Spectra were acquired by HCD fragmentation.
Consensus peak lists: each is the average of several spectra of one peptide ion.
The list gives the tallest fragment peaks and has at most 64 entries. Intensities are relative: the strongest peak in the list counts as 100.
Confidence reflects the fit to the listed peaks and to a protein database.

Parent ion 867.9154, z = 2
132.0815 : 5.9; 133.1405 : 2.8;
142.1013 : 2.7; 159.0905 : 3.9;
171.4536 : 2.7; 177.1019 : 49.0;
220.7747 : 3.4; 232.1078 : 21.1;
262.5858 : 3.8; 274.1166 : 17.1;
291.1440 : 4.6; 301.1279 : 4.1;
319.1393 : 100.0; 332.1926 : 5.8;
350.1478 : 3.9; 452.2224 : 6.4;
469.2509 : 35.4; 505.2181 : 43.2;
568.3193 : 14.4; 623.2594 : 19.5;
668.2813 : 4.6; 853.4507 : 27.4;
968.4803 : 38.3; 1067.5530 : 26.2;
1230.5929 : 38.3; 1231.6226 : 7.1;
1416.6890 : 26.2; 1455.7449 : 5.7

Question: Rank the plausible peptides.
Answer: F[+57.0215]NWYVDGVEVHNAK
Estimated confidence: confident

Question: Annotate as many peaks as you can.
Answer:
m/z 159.0905: imm(W)
m/z 177.1019: a1
m/z 291.1440: a2
m/z 301.1279: b2-H2O
m/z 319.1393: b2
m/z 332.1926: y3
m/z 350.1478: int WY
m/z 452.2224: y4-NH3
m/z 469.2509: y4
m/z 505.2181: b3
m/z 568.3193: y5
m/z 668.2813: b4
m/z 853.4507: y8
m/z 968.4803: y9
m/z 1067.5530: y10
m/z 1416.6890: y12

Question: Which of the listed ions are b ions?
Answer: b2, b3 and b4.